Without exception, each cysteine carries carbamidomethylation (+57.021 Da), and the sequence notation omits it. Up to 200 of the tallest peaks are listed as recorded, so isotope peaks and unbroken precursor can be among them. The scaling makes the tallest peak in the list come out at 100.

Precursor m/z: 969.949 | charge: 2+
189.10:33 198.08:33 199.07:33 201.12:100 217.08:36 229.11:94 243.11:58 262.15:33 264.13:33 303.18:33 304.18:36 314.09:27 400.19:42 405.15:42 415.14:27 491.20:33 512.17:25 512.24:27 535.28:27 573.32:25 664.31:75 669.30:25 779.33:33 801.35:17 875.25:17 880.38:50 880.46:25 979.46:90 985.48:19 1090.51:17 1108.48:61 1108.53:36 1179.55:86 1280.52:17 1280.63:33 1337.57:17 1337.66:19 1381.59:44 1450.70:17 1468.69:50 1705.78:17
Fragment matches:
mz,ion
979.46,y8
1179.55,y10
664.31,y5
1108.48,y9
243.11,int(GGQ)
880.38,y7
1468.69,y13
405.15,y3-NH3
779.33,y6
262.15,y2
535.28,y4
1090.51,y9-H2O
Leading candidate: DIGGQSTTAEVTDEICSR
How sure: very high
Alternative assignments: none found
Modified residues: only the fixed ones; Elemental formula: C76H127N23O34S; Calculated monoisotopic mass: 1937.8636 Da; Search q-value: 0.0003; Taxon: Bacillus subtilis; Precursor neutral mass: 1937.883 Da; Order not shown by the fragments: D1-Q5, S6-T8, I15-C16, S17-R18

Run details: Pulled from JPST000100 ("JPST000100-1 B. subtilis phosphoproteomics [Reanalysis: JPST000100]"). The sample derives from Bacillus subtilis. Recorded for this sample: extract: phosphopeptide enrichment. The digestion used trypsin. The peptides were measured on TripleTOF 5600.